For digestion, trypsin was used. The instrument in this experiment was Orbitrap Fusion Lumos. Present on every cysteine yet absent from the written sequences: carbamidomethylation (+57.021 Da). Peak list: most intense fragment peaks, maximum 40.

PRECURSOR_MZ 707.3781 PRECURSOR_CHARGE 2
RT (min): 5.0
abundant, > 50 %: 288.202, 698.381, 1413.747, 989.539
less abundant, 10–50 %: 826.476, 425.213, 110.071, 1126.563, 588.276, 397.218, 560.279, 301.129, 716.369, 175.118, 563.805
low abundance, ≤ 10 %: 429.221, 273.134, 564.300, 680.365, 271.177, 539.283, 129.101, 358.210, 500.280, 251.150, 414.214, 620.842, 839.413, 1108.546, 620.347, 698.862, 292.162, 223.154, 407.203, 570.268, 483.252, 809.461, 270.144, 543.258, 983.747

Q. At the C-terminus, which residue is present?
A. Residue: arginine (R).

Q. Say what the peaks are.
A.
- y1+ +R, 175.118
- y2+ +L, 288.202
- y4+ +PD, 500.280
- y6+ +PT, 698.381
- y7+ +K, 826.476
- y8+ +Y, 989.539
- y9++ +H, 563.805
- y10++ +L, 620.347
- b4+, 425.213
- b5+ +Y, 588.276
- b6+ +K, 716.369
- y2-NH3+, 271.177
- y4-NH3+, 483.252
- y6-H2O+, 680.365
- b3-H2O+, 270.144
- b4-H2O+, 407.203
- b5-H2O+, 570.268
- b10-H2O+, 1108.546
- a4+, 397.218
- a5+, 560.279
- precursor-NH3++, 698.862
- precursor+, 1413.747
- internal LH-CO, 223.154
- internal LH, 251.150
- internal HY-CO, 273.134
- internal YK, 292.162
- internal HY, 301.129
- internal LHY, 414.214
- internal HYK, 429.221
- immonium H, 110.071
- y10++ iso1, 620.842

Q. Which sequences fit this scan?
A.
1. SSLHYKPTPDLR (prob. 99%)

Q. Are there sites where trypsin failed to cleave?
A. None present.

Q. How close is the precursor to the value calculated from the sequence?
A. A theoretical m/z of 707.3779 puts the error at +0.3 ppm.

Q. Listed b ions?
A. b4, b5 and b6.

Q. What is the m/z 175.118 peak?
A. Ion: y1+. m/z: 175.118. Corresponds to the last residue (R), charge 1+.